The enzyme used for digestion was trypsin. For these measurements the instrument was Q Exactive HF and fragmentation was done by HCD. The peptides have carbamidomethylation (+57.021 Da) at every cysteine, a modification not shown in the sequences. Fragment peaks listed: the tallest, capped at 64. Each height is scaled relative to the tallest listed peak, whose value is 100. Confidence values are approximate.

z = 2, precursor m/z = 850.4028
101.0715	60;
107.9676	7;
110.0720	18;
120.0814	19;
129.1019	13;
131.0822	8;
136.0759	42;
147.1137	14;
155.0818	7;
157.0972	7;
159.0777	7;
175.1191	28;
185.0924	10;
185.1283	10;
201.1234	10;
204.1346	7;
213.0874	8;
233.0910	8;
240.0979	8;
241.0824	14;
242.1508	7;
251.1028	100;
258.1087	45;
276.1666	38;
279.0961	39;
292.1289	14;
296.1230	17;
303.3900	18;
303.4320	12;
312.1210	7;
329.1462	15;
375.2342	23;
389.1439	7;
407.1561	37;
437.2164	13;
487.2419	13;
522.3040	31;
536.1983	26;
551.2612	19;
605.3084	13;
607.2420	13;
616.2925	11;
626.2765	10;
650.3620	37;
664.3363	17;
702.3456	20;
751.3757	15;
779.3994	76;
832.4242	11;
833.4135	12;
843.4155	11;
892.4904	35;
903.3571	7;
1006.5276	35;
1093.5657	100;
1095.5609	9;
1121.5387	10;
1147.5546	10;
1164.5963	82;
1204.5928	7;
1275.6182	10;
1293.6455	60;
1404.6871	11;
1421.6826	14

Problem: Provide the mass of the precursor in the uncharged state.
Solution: From (m/z − 1.00728) × 2 we get 1698.791 Da.

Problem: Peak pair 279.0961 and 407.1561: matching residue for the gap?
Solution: Peak-to-peak difference 128.0600; matches glutamine (Q), residue mass 128.0586.

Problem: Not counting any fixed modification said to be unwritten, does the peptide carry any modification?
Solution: No, none to report.

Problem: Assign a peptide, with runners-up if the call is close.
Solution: DYQEASNLEQFVTR (99%)

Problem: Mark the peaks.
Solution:
| m/z | ion |
|---|---|
| 175.12 | y1 |
| 276.17 | y2 |
| 375.23 | y3 |
| 522.30 | y4 |
| 650.36 | y5 |
| 779.40 | y6 |
| 892.49 | y7 |
| 1006.53 | y8 |
| 1093.57 | y9 |
| 1164.60 | y10 |
| 1293.65 | y11 |
| 279.10 | b2 |
| 407.16 | b3 |
| 536.20 | b4 |
| 607.24 | b5 |
| 1275.62 | y11-18 |
| 1404.69 | y12-17 |
| 702.35 | y12-18^2+ |
| 389.14 | b3-18 |
| 251.10 | a2 |
| 131.08 | AS-28 internal |
| 159.08 | AS internal |
| 201.12 | VT internal |
| 240.10 | QE-18 internal |
| 258.11 | QE internal |
| 292.13 | YQ internal |
| 329.15 | QEA internal |
| 101.07 | imm Q |
| 120.08 | imm F |
| 136.08 | imm Y |

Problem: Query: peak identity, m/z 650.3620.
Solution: The annotation at m/z 650.3620 is y5, which stands for the last 5 residues (QFVTR), charge 1+.

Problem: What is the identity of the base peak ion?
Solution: Ion: y9. m/z: 1093.5657. Corresponds to the last 9 residues (SNLEQFVTR), charge 1+.

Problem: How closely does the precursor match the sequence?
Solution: Calculated m/z 850.3997 implies an error of +3.6 ppm.